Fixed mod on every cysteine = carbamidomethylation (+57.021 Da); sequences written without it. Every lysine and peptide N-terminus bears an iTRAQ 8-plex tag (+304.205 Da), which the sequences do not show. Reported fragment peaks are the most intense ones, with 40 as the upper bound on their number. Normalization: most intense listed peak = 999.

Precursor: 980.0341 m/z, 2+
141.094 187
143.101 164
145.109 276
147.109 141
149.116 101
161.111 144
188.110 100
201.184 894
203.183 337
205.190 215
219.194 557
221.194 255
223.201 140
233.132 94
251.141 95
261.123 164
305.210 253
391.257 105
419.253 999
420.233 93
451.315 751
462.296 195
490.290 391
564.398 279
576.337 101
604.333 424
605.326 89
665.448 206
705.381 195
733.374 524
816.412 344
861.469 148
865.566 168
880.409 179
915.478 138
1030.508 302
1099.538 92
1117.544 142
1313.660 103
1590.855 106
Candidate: NANEM(ox)VDSLTLK
Est. probability: 99%
Formula: C69[13C]14H143N21[15N]2O28S | Calculated mass: 1958.0604 Da | Mass error: -3.4 ppm | Bonds covered: 9 of 11 | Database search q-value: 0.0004 | Protein's organism: Phaeodactylum tricornutum
Assigned peaks: tag ion 305.210 | a1 391.257 | b1 419.253 | y1 451.315 | a2 462.296 | b2 490.290 | y2 564.398 | a3 576.337 | b3 604.333 | y3 665.448 | a4 705.381 | b4 733.374 | b5-CH4SO 816.412 | y5 865.566 | b5 880.409 | b6-CH4SO 915.478 | b7-CH4SO 1030.508 | b8-CH4SO 1117.544

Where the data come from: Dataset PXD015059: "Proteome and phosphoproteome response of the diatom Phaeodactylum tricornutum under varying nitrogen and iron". The specimen is from Phaeodactylum tricornutum. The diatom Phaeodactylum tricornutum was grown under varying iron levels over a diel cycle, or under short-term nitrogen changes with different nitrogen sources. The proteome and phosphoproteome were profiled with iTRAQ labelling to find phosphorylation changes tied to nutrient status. Sample details: material: cells. The sample was digested using trypsin. The instrument was LTQ Orbitrap Velos.